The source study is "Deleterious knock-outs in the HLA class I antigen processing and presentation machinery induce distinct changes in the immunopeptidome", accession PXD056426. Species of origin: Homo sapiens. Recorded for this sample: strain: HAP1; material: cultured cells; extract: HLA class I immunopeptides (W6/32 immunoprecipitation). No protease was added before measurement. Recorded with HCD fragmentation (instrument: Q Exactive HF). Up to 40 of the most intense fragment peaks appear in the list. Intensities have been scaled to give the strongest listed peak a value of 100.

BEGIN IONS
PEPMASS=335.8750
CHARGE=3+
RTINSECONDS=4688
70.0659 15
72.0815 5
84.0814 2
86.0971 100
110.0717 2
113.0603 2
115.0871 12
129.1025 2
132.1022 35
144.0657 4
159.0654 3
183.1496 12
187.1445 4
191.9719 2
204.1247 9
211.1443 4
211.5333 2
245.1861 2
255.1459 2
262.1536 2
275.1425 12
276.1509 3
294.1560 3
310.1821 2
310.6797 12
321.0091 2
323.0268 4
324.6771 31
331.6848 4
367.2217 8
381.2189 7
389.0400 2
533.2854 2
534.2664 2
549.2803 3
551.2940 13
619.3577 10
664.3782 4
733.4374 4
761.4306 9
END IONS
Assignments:
| m/z | ion |
|---|---|
| 132.10 | y1 +I |
| 245.19 | y2 +L |
| 551.29 | b5 |
| 276.15 | b5 2+ |
| 324.68 | b6 2+ +P |
| 761.43 | b7 +I |
| 381.22 | b7 2+ |
| 533.29 | b5-H2O |
| 534.27 | b5-NH3 |
| 733.44 | a7 |
| 183.15 | internal-PI-CO |
| 211.14 | internal-PI |
| 294.16 | internal-HGV |
| 70.07 | imm P |
| 72.08 | imm V |
| 84.08 | imm K-NH3 |
| 86.10 | imm L/I |
| 110.07 | imm H |
Putative peptide: KEHGVPILI
Estimated confidence: 0.99
Competing matches: none in contention
Modifications: none
Chemical formula: C47H80N12O12
Precursor error: +1.3 ppm
Backbone bonds with an ion: 4 of 8
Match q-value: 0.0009
Source protein: Golgi-associated PDZ and coiled-coil motif-containing protein (GOPC, Q9HD26)
Position in protein: 307-315